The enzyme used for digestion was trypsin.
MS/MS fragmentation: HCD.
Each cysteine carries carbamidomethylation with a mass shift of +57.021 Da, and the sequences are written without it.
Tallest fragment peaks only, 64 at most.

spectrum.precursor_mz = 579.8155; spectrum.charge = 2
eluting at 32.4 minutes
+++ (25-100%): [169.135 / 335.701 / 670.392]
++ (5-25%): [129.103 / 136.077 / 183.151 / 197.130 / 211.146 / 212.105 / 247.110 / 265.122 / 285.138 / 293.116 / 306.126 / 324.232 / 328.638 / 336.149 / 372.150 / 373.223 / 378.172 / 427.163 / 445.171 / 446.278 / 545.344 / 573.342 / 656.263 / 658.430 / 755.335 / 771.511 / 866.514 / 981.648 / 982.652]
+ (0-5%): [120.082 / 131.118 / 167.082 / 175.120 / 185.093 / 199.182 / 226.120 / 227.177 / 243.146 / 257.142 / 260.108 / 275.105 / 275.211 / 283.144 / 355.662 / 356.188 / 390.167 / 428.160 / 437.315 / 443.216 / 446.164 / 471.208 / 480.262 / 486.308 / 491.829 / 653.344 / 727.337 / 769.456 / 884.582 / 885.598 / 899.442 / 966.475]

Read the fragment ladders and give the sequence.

Precursor record: m/z 579.8155 | charge 2+ | neutral mass 1157.616 Da.

y-ion series, C-terminus onward, starting at 19.018 (water plus a proton):
y1 175.120: +156.102 = R
y3 373.223: +198.103 = perhaps P + T (order unknown)
y4 486.308: +113.085 = L/I
y5 573.342: +87.034 = S
y6 670.392: +97.050 = P
y7 769.456: +99.064 = V
y8 866.514: +97.058 = P
Remaining mass between the last y ion and MH+: 292.11 = perhaps E + Y (order unknown)

b series from the N-terminal end, starting value H+ (1.007):
b2 293.116: +292.109 = perhaps E + Y (order unknown)
b3 390.167: +97.051 = P

From these steps alone: <292.109>PVPSL<198.103>R. Read L as L or I.

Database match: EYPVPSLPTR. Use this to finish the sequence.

292.109 = EY (calculated 292.106)
198.103 = PT (calculated 198.100)
Calculated mass 1157.608 Da; observed 1157.616 Da.

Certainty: 99%
Assigned peaks:
m/z 136.077: immonium Y
m/z 175.120: y1
m/z 265.122: a2
m/z 275.105: b2-H2O
m/z 293.116: b2
m/z 335.701: y6^2
m/z 373.223: y3
m/z 390.167: b3
m/z 486.308: y4
m/z 573.342: y5
m/z 670.392: y6
m/z 769.456: y7
m/z 866.514: y8